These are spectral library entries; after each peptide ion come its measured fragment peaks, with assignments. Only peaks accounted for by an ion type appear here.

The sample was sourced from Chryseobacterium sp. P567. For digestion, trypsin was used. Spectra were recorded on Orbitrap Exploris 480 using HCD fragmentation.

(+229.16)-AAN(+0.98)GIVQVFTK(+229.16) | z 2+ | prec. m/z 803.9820
120.081 126 imm F
230.170 997 cleaved tag
273.212 114 a1
301.207 252 b1
344.251 54 a2
372.245 167 b2
376.276 630 y1
477.323 178 y2
487.272 999 b3
544.293 98 b4
624.391 242 y3
629.384 65 a5
657.377 111 b5
723.460 109 y4
756.444 122 b6
794.974 68 precursor-H2O^2
851.521 129 y5
884.504 128 b7
950.582 85 y6
983.575 111 b8
1120.692 565 y8
1130.649 58 b9
1235.716 115 y9
1306.756 45 y10
Estimated confidence: 0.99

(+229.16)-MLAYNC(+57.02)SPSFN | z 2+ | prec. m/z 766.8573
120.081 741 imm F
133.043 92 imm C(cam)
133.061 286 y1
136.076 304 imm Y
157.097 191 int SP-CO
167.081 290 int SP-H2O
185.092 278 int SP
207.113 101 int AY-CO
230.170 664 cleaved tag
235.107 93 int AY
263.102 145 y2-NH3
278.113 91 int YN
280.129 338 y2
314.150 160 int PSF-H2O
332.160 68 int PSF
333.216 63 a1
361.210 227 b1
446.295 63 a2
447.187 131 y4-NH3
464.214 329 y4
474.294 384 b2
517.337 53 a3
545.331 999 b3
680.399 106 a4
708.394 698 b4
794.442 81 a5
822.436 553 b5
954.473 287 a6
982.467 394 b6
1041.503 196 a7
1051.487 101 b7-H2O
1052.473 59 b7-NH3
1069.499 339 b7
1235.573 96 b9-H2O
Estimated confidence: 0.99

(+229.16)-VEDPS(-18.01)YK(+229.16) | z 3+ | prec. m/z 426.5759
136.076 93 imm Y
205.097 29 int S(-18.01)Y-CO
230.170 495 cleaved tag
233.092 70 int S(-18.01)Y
301.244 126 a1
329.238 307 b1
359.249 29 y1-NH3
376.276 868 y1
420.573 25 precursor-H2O^3
430.285 98 a2
458.281 386 b2
539.340 65 y2
555.297 73 b3-H2O
573.308 999 b3
608.360 64 y3
670.362 15 b4
705.413 85 y4
Estimated confidence: 0.90

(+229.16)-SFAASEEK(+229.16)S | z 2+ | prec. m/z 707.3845
230.170 999 cleaved tag
289.208 105 a1
317.202 391 b1
436.275 157 a2
446.260 49 b2-H2O
463.307 279 y2
464.271 290 b2
507.312 104 a3
535.307 442 b3
574.340 45 y3-H2O
578.349 45 a4
592.350 214 y3
606.346 321 b4
654.864 367 b8^2
665.382 38 a5
693.375 144 b5
698.379 479 precursor-H2O^2
703.384 31 y4-H2O
721.392 127 y4
794.423 40 a6
804.410 59 b6-H2O
808.424 348 y5
822.416 262 b6
879.460 335 y6
923.465 57 a7
950.496 325 y7
951.460 298 b7
1079.556 52 y8-H2O
1097.568 314 y8
Estimated confidence: 0.99

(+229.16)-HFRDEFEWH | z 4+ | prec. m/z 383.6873
110.071 693 imm H
120.081 999 imm F
156.077 698 y1
159.091 161 imm W
184.118 121 b1^2
224.137 56 b3^3
230.170 316 cleaved tag
262.480 275 b4^3
305.494 66 b5^3
324.146 56 y2-H2O
327.189 35 b3-NH3^2
335.703 51 b3^2
342.156 136 y2
367.230 99 b1
393.216 358 b4^2
419.203 35 int FRD
453.188 124 y3-H2O
457.738 410 b5^2
471.198 30 y3
531.269 51 b6^2
548.247 36 int FRDE
Estimated confidence: 0.99